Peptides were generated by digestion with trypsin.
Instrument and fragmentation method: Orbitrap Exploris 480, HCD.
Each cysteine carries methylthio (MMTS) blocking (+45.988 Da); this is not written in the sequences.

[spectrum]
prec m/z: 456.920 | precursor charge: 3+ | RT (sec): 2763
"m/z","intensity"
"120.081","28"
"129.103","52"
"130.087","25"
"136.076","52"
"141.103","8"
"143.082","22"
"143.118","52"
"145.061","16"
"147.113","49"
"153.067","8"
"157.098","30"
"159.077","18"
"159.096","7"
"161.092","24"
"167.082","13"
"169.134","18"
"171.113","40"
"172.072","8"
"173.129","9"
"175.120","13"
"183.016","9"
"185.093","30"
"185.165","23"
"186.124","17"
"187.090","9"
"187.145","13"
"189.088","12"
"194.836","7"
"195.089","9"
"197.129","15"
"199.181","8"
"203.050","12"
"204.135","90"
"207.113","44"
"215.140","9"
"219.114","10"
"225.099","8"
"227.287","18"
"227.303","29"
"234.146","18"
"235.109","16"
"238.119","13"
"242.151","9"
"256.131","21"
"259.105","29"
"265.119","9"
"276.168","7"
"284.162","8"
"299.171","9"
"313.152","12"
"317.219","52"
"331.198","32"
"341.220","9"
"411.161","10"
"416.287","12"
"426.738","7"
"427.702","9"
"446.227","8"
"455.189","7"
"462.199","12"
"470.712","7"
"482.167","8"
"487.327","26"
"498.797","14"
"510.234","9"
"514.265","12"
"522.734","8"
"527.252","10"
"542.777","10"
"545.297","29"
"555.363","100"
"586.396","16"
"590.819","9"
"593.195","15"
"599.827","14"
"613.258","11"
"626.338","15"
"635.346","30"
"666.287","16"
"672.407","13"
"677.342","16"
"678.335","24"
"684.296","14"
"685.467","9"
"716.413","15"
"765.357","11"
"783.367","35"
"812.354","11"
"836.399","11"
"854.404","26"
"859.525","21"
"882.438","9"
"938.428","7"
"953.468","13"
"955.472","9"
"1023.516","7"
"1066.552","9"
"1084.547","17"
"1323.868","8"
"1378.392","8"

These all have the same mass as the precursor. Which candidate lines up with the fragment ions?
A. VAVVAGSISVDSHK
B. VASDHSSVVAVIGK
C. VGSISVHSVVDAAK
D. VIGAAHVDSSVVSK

The peptide is VASDHSSVVAVIGK (B). b and y ions matched: 4 for A, 17 for B, 3 for C and 4 for D.

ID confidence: almost certain
Fragment ions:
* 147.113 = y1 +K
* 204.135 = y2 +G
* 317.219 = y3 +I
* 416.287 = y4 +V
* 487.327 = y5 +A
* 586.396 = y6 +V
* 685.467 = y7 +V
* 859.525 = y9 +SS
* 498.797 = y10^2+ +H
* 599.827 = y12^2+ +SD
* 635.346 = y13^2+ +A
* 171.113 = b2 +VA
* 510.234 = b5 +SDH
* 684.296 = b7 +SS
* 783.367 = b8 +V
* 882.438 = b9 +V
* 953.468 = b10 +A
* 129.103 = y1-H2O
* 130.087 = y1-NH3
* 186.124 = y2-H2O
* 590.819 = y12-H2O^2+
* 626.338 = y13-H2O^2+
* 666.287 = b7-H2O
* 765.357 = b8-H2O
* 143.118 = a2
* 341.220 = internal AVIG
* 411.161 = internal ASDH